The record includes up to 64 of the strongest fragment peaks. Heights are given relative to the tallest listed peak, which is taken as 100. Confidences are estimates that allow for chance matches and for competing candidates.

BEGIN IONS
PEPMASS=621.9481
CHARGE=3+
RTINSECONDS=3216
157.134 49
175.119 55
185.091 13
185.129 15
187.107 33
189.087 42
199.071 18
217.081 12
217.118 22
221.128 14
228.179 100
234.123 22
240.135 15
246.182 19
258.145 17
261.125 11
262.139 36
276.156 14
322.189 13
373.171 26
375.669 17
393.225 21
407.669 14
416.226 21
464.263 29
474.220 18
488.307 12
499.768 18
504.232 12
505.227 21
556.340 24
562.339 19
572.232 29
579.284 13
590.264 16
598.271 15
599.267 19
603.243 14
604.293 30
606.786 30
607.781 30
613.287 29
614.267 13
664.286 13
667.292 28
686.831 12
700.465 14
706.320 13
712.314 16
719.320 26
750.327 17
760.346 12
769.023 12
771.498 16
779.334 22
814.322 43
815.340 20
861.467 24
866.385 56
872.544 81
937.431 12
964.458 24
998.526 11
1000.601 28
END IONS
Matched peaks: 189.09 [a2], 199.07 [b2-H2O], 217.08 [b2], 258.15 [y2-H2O], 276.16 [y2], 373.17 [y3-H2O], 407.67 [b6²⁺], 504.23 [b4], 505.23 [y4], 590.26 [y10-H2O²⁺], 599.27 [y10²⁺], 604.29 [y5], 667.29 [b5], 719.32 [y6], 750.33 [b6-CH4SO], 814.32 [b6], 866.39 [y7], 937.43 [y8]
Candidates:
1) DTK(+58.01)TYM(+15.99)LAFDVNDEK: favoured, 70%
2) none of these: outside chance, 30%

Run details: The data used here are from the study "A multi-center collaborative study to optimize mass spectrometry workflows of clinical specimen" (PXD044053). The biological material was derived from Homo sapiens. Enzymatic digestion was performed using trypsin. MS/MS fragmentation: HCD.